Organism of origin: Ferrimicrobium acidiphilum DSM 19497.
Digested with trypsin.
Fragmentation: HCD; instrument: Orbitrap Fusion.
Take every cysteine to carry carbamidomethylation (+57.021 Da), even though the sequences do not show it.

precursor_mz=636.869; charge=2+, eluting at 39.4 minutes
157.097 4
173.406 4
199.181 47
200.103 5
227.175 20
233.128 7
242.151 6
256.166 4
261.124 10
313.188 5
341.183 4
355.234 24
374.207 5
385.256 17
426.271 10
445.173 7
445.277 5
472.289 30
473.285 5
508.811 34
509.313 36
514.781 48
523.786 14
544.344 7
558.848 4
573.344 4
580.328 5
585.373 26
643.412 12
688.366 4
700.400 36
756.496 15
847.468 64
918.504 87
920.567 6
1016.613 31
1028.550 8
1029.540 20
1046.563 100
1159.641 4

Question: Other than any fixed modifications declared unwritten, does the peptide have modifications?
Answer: No reportable modification.

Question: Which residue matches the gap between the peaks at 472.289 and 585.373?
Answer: gap=113.084; residue=leucine or isoleucine (L/I); residue mass=113.084

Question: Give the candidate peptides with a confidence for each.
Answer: {"IIQAFDLSPLR": "near certain, 99%"}

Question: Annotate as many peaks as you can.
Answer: 199.181 is a2+, 200.103 is int QA, 227.175 is b2+, 242.151 is int IQ, 313.188 is int IQA, 355.234 is b3+, 385.256 is y3+, 426.271 is b4+, 472.289 is y4+, 514.781 is y9-H2O++, 523.786 is y9++, 573.344 is b5+, 580.328 is y10++, 585.373 is y5+, 688.366 is b6+, 700.400 is y6+, 847.468 is y7+, 918.504 is y8+, 1028.550 is y9-H2O+, 1029.540 is y9-NH3+, 1046.563 is y9+, 1159.641 is y10+

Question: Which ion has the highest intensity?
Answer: The peak at m/z 1046.563 is the ion y9+, which here means the last 9 residues (QAFDLSPLR), charge 1+.

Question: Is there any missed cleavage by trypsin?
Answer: The peptide contains none.

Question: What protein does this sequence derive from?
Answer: Putative lipoate-protein ligase A (lplA, A0A0D8FUS8), residues 9 to 19.

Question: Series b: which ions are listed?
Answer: b2, b3, b4, b5 and b6.